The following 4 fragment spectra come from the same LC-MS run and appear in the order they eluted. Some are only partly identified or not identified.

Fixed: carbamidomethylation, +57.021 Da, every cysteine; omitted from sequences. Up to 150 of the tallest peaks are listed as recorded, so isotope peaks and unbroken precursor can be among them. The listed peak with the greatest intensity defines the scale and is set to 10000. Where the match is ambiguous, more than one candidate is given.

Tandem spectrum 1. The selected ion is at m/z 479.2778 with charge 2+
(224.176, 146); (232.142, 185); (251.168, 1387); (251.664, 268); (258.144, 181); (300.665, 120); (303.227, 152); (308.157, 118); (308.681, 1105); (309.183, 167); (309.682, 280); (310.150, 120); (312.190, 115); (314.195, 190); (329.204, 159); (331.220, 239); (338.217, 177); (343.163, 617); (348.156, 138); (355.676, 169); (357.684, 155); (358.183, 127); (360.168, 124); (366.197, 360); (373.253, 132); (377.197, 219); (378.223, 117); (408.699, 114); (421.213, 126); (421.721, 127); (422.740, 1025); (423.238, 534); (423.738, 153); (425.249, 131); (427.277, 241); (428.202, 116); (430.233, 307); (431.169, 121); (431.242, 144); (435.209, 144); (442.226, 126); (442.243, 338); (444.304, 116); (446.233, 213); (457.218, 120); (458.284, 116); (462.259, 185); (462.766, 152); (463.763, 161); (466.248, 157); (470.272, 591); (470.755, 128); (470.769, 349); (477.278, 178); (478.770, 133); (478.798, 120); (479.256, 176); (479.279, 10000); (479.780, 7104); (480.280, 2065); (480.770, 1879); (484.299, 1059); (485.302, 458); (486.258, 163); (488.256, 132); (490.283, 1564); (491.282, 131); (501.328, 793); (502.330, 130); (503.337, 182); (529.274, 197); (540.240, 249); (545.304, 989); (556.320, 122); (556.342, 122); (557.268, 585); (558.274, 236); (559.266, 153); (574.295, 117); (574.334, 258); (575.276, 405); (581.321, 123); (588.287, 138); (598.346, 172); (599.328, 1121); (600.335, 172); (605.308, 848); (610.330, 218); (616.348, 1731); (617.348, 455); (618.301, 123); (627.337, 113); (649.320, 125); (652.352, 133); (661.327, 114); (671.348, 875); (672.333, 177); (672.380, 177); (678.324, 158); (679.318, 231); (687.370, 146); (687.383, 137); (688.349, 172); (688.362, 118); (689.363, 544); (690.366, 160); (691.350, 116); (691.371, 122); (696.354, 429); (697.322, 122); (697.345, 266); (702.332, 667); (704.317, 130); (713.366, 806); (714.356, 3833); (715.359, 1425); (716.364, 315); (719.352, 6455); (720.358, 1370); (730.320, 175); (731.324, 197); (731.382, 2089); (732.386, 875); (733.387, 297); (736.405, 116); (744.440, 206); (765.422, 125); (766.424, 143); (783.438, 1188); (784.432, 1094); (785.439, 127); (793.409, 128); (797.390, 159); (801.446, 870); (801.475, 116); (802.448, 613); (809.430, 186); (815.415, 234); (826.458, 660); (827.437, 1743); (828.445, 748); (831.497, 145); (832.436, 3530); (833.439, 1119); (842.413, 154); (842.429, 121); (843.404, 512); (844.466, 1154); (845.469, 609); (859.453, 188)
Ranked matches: {"IIDDGLRR": 0.95}
Matched intensity: 53%
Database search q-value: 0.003
Annotated peaks: p²⁺ = 479.279, p²⁺ M+1 = 479.780, y6-NH3 = 714.356, y6 = 731.382, p²⁺ M+2 = 480.280, y7-NH3 = 827.437, y6-NH3 M+1 = 715.359, y4²⁺ = 251.168, b7 = 783.438, y7 = 844.466, y5-NH3 = 599.328, y5²⁺ = 308.681, y4-NH3 = 484.299, y7²⁺ = 422.740, y6 M+1 = 732.386, y6-H2O = 713.366, y4 = 501.328, y7-NH3 M+1 = 828.445, y7-H2O = 826.458, y7 M+1 = 845.469, p-H2O²⁺ = 470.272, y7²⁺ M+1 = 423.238, y4-NH3 M+1 = 485.302, y6²⁺ = 366.197, p-H2O²⁺ M+1 = 470.769, internal-DGLR = 442.243, y6-NH3 M+2 = 716.364, y6 M+2 = 733.387, y3-NH3 = 427.277, y2 = 331.220, y2-NH3 = 314.195, y5-H2O = 598.346, y5-NH3 M+1 = 600.335, y5²⁺ M+1 = 309.183, y6-NH3²⁺ = 357.684, y7²⁺ M+2 = 423.738, y4 M+1 = 502.330, y6-NH3²⁺ M+1 = 358.183, b7-H2O = 765.422, y3 = 444.304, b6 = 627.337

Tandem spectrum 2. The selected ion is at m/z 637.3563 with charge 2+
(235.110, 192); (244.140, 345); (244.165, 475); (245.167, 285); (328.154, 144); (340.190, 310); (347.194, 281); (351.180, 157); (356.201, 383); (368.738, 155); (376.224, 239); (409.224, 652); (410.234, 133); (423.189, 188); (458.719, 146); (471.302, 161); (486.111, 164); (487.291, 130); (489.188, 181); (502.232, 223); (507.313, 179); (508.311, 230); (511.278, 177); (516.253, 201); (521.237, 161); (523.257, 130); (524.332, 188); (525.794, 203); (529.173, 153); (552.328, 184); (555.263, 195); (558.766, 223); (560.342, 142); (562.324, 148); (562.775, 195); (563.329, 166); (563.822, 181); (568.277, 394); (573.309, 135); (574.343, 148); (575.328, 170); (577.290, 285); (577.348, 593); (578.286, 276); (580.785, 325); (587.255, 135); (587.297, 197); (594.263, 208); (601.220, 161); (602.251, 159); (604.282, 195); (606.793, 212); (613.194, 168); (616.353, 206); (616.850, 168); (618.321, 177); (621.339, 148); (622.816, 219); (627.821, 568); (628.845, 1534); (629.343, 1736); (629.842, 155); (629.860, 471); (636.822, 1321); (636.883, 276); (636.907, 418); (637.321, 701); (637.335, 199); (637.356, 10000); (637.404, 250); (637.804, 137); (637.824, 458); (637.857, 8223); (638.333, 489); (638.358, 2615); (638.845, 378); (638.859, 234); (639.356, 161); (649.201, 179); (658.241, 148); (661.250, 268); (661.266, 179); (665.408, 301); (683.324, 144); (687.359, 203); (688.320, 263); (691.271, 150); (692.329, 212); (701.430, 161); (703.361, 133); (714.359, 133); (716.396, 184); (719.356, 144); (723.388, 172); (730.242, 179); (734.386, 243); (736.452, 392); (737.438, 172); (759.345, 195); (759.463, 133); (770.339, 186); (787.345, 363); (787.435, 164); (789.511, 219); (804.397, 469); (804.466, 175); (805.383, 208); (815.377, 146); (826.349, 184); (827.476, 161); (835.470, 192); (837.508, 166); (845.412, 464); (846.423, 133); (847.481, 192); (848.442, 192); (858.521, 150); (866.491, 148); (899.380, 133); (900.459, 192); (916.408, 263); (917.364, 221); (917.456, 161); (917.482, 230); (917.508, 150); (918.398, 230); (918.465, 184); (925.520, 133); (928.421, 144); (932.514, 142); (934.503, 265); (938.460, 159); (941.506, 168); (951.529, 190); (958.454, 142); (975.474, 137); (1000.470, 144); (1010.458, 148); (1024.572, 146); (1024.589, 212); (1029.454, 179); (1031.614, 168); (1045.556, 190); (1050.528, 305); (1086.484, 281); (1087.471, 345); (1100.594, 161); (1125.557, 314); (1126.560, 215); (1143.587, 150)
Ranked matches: no peptide assigned

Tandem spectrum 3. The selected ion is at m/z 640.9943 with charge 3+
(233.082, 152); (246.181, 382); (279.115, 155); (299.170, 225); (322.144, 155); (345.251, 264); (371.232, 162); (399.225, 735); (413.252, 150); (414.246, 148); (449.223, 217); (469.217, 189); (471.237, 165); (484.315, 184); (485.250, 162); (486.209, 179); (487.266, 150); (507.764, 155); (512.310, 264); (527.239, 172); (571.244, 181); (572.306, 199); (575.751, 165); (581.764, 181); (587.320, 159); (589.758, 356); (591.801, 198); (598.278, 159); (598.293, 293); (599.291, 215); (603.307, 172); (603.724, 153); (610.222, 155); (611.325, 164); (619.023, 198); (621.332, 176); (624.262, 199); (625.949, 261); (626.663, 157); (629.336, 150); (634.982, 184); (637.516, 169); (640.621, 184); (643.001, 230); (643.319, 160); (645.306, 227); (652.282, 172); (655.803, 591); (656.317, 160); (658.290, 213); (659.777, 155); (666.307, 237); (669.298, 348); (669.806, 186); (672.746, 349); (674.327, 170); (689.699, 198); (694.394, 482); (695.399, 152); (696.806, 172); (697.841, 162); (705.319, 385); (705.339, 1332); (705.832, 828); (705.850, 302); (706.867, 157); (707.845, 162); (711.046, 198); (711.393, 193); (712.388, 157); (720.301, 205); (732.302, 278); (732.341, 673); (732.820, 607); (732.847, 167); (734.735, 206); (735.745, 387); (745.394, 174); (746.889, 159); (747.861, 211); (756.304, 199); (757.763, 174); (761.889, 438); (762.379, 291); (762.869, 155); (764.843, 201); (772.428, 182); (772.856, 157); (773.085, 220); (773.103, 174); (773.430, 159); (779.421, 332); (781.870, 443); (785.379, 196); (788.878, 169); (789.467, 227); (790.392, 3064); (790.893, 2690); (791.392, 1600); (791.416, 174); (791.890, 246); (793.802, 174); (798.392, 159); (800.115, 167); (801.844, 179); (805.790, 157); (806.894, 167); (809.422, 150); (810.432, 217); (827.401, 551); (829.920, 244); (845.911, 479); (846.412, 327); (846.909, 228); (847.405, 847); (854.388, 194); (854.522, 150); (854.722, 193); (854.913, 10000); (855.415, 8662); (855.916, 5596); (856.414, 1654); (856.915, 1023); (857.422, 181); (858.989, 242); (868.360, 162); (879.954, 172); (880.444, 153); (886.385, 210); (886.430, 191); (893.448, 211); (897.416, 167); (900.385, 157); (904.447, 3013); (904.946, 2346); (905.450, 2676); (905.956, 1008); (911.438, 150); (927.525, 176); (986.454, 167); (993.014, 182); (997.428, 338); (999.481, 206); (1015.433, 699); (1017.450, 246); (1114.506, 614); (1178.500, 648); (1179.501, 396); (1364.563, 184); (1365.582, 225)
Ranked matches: unidentified

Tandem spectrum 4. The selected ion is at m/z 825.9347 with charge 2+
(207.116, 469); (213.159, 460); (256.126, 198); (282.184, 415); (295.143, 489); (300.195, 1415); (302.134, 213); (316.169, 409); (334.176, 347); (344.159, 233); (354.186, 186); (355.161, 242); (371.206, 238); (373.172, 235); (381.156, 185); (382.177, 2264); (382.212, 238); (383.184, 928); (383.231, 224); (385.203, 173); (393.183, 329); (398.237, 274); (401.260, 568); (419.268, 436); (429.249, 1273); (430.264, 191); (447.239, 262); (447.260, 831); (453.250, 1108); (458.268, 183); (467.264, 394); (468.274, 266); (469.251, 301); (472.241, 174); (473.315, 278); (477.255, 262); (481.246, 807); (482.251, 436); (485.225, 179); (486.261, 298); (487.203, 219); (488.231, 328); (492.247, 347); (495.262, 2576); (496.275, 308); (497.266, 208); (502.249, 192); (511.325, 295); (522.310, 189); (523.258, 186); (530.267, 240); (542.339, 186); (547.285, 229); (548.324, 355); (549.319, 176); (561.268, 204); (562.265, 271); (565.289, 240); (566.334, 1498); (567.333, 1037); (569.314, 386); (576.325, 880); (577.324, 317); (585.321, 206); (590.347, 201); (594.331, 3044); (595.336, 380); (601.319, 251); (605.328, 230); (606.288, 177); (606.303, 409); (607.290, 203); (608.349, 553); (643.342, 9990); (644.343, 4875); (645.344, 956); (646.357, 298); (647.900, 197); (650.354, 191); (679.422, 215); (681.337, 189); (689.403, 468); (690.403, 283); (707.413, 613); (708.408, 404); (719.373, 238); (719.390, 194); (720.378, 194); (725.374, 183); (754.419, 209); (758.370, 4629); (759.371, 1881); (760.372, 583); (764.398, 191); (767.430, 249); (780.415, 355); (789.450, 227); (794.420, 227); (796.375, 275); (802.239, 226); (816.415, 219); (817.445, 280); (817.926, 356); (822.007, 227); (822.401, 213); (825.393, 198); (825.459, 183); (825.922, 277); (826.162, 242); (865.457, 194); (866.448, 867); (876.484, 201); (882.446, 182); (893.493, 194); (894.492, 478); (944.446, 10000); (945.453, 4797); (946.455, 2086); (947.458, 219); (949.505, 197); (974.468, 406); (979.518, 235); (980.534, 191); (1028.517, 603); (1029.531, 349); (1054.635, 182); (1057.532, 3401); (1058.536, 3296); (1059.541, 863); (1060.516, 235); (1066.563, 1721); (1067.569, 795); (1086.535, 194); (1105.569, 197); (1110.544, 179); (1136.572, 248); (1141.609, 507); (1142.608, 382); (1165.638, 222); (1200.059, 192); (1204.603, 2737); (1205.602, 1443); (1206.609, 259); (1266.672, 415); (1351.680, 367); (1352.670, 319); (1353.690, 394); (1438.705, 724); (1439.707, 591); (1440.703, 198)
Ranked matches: {"IVSFFIWDPELER": 0.45, "VISFFIWDPELER": 0.45}
Annotated peaks for the leading candidate: y7 = 944.446, y5 = 643.342, y5 M+1 = 644.343, y7 M+1 = 945.453, y6 = 758.370, y8 = 1057.532, y8 M+1 = 1058.536, b5 = 594.331, y9 = 1204.603, internal-SFFI = 495.262, internal-SFF = 382.177, y7 M+2 = 946.455, y6 M+1 = 759.371, a5 = 566.334, y9 M+1 = 1205.602, b3 = 300.195, b4-H2O = 429.249, a5 M+1 = 567.333, y5 M+2 = 645.344, internal-SFF M+1 = 383.184, b5-H2O = 576.325, y8 M+2 = 1059.541, b4 = 447.260, internal-VSFF = 481.246, y11 = 1438.705, b6 = 707.413, y11 M+1 = 1439.707, y6 M+2 = 760.372, internal-FF = 295.143, b6-H2O = 689.403, b2 = 213.159, a4 = 419.268, internal-VSFF M+1 = 482.251, b3-H2O = 282.184, b5 M+1 = 595.336, y10 = 1351.680, internal-VSF = 334.176, b5-H2O M+1 = 577.324, b6-H2O M+1 = 690.403, internal-FIWD = 562.265, internal-FIW = 447.239, y9 M+2 = 1206.609, y7 M+3 = 947.458, a6 = 679.422, y11 M+2 = 1440.703, b9 = 1105.569, b7 = 893.493

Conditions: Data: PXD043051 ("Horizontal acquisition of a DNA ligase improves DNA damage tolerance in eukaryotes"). Material from Adineta vaga was analysed. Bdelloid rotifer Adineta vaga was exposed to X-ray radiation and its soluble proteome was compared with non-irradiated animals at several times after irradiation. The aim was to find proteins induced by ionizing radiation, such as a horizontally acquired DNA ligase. Sample conditions: material: whole animal soluble protein extract. The enzyme used for digestion was trypsin. These spectra were measured on timsTOF Pro.